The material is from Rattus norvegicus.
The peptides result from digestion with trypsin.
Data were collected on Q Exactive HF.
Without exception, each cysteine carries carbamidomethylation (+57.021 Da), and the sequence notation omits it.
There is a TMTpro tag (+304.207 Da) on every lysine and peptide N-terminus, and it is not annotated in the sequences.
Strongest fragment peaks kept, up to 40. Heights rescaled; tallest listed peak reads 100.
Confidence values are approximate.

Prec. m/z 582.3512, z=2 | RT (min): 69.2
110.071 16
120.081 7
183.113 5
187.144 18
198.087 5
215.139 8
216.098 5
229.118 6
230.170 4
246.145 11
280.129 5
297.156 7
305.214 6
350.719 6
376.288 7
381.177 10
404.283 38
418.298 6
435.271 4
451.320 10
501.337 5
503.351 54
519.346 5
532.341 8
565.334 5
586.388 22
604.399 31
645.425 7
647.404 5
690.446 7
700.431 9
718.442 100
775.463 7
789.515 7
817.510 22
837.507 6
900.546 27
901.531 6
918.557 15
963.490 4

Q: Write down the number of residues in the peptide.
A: The peptide has 8 residues.

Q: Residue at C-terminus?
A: Asparagine, i.e. N.

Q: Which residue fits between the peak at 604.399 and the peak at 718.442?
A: A residue mass of 114.043, that of asparagine (N), matches the observed gap of 114.043.

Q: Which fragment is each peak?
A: y2 +LN (246.145); b1 +V (404.283); b2 +V (503.351); b3 +T (604.399); b4 +N (718.442); b5 +V (817.510); b6 +T (918.557); y2-17 (229.118); b3-18 (586.388); b4-18 (700.431); b6-18 (900.546); b6-17 (901.531); a1 (376.288); a4 (690.446); a5 (789.515); internal TL-28 (187.144); internal TN-18 (198.087); internal TL (215.139); internal TN (216.098); whole tag (305.214)

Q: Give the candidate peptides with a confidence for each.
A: VVTNVTLN [0.99]

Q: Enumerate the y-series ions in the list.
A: y2.

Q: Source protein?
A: NADH dehydrogenase [ubiquinone] iron-sulfur protein 2, mitochondrial (Ndufs2, Q641Y2), residues 76 to 83; number of other genes with the same peptide: 1.

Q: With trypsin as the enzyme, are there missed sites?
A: Zero missed sites.